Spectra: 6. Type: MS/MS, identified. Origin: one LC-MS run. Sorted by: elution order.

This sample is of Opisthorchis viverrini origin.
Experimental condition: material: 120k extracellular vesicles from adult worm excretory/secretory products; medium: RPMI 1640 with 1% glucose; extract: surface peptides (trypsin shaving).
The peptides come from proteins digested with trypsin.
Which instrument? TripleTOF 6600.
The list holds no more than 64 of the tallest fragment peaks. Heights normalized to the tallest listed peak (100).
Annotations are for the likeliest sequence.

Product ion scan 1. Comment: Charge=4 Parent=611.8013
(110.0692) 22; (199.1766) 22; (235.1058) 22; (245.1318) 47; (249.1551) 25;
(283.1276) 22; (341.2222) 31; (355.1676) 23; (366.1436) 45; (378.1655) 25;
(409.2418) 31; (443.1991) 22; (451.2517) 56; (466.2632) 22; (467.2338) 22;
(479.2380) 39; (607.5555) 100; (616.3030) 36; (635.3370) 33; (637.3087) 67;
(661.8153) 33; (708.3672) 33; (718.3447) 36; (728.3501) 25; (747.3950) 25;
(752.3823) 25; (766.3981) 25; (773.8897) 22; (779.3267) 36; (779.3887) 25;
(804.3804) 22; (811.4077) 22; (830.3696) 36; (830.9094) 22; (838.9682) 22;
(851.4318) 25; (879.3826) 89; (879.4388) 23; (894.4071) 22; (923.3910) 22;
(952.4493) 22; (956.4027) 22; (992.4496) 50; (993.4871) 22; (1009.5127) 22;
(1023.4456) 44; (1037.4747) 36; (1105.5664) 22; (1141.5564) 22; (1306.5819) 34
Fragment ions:
637.3087,y5
779.3887,y7
894.4071,y8
1023.4456,y9
661.8153,y12 2+
718.3447,y13 2+
479.2380,y13 3+
1009.5127,b8
879.3826,b7-NH3
1105.5664,b9-NH3
607.5555,precursor-NH3 4+
341.2222,internal LIN
110.0692,immonium H
ID: QLYHPEQLINGKEDAANNYAR
How sure: 0.90
Runners-up: none found
Molecular formula: C106H162N32O35; Precursor neutral mass: 2443.176 Da

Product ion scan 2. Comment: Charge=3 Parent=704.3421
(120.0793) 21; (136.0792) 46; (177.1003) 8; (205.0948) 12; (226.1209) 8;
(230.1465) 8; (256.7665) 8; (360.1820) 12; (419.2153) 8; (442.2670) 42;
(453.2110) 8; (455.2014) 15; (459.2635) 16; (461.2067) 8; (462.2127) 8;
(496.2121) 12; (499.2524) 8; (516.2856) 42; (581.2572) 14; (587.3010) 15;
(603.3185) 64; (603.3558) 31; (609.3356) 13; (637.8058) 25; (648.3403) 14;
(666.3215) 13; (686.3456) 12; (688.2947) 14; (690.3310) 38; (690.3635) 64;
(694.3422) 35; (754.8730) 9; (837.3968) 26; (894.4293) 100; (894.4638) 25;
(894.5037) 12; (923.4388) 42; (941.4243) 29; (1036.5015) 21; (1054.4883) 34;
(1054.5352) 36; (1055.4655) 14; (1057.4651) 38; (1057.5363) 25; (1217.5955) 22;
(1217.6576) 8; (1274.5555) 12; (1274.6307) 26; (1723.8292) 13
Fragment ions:
459.2635,y4
516.2856,y5
603.3185,y6
690.3635,y7
419.2153,y8 2+
894.4293,y9
666.3215,b6
941.4243,b9
1054.5352,b10
1217.5955,b11
637.8058,b12 2+
499.2524,y5-NH3
923.4388,b9-H2O
462.2127,b9-H2O 2+
1036.5015,b10-H2O
496.2121,internal QHET
120.0793,immonium F
ID: LTGQHETSSIYGFSSGVANR
How sure: 0.90
Runners-up: none found
Molecular formula: C90H139N27O32; Precursor neutral mass: 2110.004 Da

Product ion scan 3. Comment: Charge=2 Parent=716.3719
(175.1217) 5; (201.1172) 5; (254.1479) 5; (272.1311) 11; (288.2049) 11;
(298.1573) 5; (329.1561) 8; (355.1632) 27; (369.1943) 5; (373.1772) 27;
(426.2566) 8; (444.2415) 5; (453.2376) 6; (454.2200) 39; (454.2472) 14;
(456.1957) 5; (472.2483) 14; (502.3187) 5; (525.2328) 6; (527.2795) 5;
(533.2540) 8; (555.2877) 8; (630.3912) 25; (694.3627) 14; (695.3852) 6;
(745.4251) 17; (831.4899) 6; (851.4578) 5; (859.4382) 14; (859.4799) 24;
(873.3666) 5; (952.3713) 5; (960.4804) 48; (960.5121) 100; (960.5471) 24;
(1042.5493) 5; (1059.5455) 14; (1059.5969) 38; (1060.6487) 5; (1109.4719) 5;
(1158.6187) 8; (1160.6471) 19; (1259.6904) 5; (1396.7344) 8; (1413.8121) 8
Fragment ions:
175.1217,y1
288.2049,y2
630.3912,y6
745.4251,y7
859.4799,y8
960.5121,y9
1059.5969,y10
1160.6471,y11
1259.6904,y12
272.1311,b3
373.1772,b4
472.2483,b5
1042.5493,y10-NH3
355.1632,b4-H2O
555.2877,b6-H2O
ID: GDVTVTNDGATILR
How sure: 0.99
Runners-up: none found
Molecular formula: C59H102N18O23; Precursor neutral mass: 1430.729 Da

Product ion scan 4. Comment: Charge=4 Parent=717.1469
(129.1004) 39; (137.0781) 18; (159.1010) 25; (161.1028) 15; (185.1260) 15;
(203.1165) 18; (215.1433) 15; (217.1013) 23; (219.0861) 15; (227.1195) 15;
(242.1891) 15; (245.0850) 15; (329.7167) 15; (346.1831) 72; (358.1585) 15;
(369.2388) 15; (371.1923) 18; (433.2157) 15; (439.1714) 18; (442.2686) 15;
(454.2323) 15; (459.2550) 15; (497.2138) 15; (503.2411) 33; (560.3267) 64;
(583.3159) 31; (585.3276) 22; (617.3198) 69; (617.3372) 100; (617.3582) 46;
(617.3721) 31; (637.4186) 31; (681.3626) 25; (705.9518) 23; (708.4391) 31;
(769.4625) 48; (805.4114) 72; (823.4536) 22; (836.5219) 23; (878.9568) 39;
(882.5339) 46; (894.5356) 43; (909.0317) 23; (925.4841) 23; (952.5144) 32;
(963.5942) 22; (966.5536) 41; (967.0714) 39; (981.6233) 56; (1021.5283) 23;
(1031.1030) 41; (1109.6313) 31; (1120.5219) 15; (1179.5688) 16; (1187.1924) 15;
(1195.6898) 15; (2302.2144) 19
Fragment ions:
346.1831,y3
617.3372,y6
805.4114,y8
1120.5219,y11
878.9568,y18 2+
242.1891,b2
769.4625,b7
882.5339,b8
981.6233,b9
966.5536,b19 2+
1031.1030,b20 2+
963.5942,b9-H2O
371.1923,internal LAAD
ID: LKTIANQIVQPGKGILAADESTGTIGNR
How sure: 0.90
Runners-up: none found
Molecular formula: C123H213N37O41; Precursor neutral mass: 2864.558 Da

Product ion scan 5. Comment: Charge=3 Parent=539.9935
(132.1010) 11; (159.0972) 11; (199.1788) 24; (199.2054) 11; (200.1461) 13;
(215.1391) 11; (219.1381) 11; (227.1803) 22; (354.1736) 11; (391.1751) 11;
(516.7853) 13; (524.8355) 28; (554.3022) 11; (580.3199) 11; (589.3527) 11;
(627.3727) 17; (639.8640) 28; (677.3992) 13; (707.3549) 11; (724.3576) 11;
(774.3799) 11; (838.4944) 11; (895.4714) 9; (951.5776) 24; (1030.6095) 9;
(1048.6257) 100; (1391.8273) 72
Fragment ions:
951.5776,y8
1048.6257,y9
639.8640,y11 2+
1391.8273,y12
199.1788,a2
215.1391,internal LT
ID: ILLTEPPLNPLKNR
How sure: 0.90
Runners-up: none found
Molecular formula: C74H128N20O20; Precursor neutral mass: 1616.959 Da

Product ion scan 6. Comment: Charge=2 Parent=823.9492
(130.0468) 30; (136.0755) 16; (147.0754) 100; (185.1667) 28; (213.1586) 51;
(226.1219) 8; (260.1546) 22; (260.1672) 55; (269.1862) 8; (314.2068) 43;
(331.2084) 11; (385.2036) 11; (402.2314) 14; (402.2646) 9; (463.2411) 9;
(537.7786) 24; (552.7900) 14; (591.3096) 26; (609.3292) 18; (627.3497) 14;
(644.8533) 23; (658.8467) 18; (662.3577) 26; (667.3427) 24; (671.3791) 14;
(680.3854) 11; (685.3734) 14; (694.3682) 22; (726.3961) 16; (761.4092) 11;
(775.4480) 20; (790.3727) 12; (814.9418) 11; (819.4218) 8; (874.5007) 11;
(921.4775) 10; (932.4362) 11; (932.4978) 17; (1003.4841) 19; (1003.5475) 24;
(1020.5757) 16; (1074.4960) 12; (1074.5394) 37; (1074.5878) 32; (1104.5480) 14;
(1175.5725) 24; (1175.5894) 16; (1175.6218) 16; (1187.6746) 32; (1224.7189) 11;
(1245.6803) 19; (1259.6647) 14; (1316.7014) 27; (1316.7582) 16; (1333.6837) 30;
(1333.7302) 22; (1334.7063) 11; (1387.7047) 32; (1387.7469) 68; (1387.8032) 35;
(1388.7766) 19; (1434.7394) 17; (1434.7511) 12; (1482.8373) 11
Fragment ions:
147.0754,y1
260.1546,y2
402.2314,y4
1020.5757,y9
1333.6837,y12
667.3427,y12 2+
1434.7511,y13
213.1586,b2
314.2068,b3
726.3961,b7
1245.6803,b11
1316.7014,b12
658.8467,b12 2+
1387.7469,b13
694.3682,b13 2+
130.0468,y1-NH3
385.2036,y4-NH3
1003.5475,y9-NH3
609.3292,b6-H2O
685.3734,b13-H2O 2+
1482.8373,b14-H2O
185.1667,a2
814.9418,precursor-H2O 2+
136.0755,immonium Y
ID: VLTPSEVKDYLAAIQ
How sure: 0.99
Runners-up: none found
Molecular formula: C75H123N17O24; Precursor neutral mass: 1645.884 Da